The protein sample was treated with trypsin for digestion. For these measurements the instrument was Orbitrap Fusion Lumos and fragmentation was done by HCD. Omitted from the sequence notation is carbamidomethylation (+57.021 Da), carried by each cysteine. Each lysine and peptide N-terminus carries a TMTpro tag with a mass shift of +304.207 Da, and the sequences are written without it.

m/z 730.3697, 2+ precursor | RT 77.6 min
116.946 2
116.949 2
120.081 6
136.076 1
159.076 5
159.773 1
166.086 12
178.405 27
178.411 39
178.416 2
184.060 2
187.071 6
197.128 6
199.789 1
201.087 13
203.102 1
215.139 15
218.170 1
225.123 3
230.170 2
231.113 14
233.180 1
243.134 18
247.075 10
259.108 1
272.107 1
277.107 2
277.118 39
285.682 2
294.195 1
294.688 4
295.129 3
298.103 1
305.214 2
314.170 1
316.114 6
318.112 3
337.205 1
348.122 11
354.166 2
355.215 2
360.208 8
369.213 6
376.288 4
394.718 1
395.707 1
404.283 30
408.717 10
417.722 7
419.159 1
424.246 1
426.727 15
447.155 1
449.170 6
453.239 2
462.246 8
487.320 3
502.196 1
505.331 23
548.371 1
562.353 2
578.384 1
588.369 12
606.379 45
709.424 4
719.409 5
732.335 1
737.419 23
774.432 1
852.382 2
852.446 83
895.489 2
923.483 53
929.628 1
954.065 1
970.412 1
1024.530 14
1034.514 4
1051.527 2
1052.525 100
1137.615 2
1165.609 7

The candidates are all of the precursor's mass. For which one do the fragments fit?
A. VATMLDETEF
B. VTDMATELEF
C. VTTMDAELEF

VTTMDAELEF, choice C. Matches among the b and y ions: 4 for A, 7 for B and 10 for C.

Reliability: 99%
Peak labels: b7 = 1052.53 | b5 = 852.45 | b6 = 923.48 | b3 = 606.38 | y2-H2O = 277.12 | b1 = 404.28 | b2 = 505.33 | b4 = 737.42 | int EL = 243.13 | int EL-CO = 215.14 | a7 = 1024.53 | int AE = 201.09 | b3-H2O = 588.37 | y1 = 166.09 | int TMD = 348.12 | int MD = 247.08 | b8 = 1165.61 | imm. F = 120.08 | int TTMD = 449.17 | int DAE = 316.11 | int DA = 187.07 | int DA-CO = 159.08 | b4-H2O = 719.41 | a1 = 376.29 | a4 = 709.42 | b7-H2O = 1034.51 | int MDA = 318.11 | b2-H2O = 487.32 | int EL-H2O = 225.12 | y2 = 295.13 | intact tag = 305.21 | a8 = 1137.62 | a6 = 895.49 | int MDAE = 447.16 | int DAE-H2O = 298.10 | int AEL = 314.17 | int TMDA = 419.16 | int TT = 203.10 | a3 = 578.38